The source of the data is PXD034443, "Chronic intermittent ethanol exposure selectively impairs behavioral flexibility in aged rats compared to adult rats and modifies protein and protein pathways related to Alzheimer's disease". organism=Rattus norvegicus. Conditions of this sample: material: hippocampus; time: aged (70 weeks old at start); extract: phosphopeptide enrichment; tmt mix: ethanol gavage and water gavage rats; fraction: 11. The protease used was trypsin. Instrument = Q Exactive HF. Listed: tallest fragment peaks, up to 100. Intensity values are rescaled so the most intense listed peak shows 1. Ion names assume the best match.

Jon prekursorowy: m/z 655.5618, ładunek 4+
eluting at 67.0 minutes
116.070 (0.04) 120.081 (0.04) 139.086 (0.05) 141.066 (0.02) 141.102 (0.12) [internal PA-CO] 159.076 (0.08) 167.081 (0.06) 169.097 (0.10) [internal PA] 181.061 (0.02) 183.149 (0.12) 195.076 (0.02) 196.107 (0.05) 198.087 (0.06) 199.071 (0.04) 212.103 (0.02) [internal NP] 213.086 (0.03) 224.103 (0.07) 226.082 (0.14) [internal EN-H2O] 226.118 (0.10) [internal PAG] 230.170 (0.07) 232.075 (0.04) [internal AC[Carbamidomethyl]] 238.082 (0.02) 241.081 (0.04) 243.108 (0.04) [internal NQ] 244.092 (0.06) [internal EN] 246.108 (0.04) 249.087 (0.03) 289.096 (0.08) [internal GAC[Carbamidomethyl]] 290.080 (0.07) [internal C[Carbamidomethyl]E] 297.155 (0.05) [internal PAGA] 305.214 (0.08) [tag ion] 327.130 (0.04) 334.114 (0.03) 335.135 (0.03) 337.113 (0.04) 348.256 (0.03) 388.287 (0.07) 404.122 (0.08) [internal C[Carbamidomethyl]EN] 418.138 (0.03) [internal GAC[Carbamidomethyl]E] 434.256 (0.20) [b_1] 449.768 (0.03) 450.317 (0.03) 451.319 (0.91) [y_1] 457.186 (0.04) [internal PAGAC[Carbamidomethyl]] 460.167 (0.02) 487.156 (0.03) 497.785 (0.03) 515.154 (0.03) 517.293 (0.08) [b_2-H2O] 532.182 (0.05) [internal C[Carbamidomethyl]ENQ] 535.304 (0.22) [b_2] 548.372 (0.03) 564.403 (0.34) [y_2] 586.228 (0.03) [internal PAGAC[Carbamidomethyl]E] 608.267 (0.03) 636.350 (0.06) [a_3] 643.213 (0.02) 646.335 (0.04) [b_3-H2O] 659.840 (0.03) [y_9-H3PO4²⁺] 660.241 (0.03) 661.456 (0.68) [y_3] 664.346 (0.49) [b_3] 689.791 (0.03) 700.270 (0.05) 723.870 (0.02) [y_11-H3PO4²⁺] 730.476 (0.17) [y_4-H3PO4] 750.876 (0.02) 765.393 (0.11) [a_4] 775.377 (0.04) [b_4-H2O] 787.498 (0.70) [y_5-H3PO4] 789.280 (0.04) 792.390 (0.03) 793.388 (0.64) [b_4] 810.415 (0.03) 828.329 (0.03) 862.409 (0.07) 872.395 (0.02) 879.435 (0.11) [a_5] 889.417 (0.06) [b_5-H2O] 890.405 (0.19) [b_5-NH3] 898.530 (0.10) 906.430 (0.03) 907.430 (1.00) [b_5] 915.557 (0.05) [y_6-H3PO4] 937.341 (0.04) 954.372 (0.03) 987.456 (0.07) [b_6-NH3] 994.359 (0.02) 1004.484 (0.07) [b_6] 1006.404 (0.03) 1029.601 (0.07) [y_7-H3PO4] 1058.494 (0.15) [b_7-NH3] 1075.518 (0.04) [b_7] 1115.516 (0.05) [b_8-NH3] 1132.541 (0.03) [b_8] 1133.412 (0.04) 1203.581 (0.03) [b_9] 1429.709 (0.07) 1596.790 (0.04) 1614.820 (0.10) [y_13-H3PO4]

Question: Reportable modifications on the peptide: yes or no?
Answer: Yes, this peptide has a TMTpro tag on the N-terminus, carbamidomethylation on C10, phosphorylation on S15 and a TMTpro tag on K18.

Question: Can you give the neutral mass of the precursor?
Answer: 2618.218 Da [(m/z − 1.00728) × 4].

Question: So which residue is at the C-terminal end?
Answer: Residue: lysine (K).

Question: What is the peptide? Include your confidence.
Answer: [TMTpro]-ETEENPAGAC[Carbamidomethyl]ENQGS[Phospho]PLK[TMTpro]
Estimated confidence: 0.99